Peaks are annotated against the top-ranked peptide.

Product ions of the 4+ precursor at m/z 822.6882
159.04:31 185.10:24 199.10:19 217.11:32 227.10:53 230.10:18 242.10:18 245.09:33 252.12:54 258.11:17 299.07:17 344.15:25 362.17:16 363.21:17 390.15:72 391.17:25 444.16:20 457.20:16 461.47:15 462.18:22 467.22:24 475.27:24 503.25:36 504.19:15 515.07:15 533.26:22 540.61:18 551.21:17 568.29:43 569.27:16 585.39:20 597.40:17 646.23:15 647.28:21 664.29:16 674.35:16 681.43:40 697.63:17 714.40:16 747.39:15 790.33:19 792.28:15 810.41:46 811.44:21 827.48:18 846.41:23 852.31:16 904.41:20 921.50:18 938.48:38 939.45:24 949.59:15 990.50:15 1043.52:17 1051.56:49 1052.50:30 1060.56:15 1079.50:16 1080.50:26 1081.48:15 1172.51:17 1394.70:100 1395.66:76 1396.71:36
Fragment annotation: no ion series assigned
Candidates, best first: no confident match
Observed mass: 3286.724 Da

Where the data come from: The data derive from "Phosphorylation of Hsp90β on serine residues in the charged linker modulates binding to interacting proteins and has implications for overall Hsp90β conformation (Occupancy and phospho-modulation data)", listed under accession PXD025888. The origin of the sample is Homo sapiens. The peptides were measured on Orbitrap Fusion. MS2 resolution: low (0.5 m/z tolerance).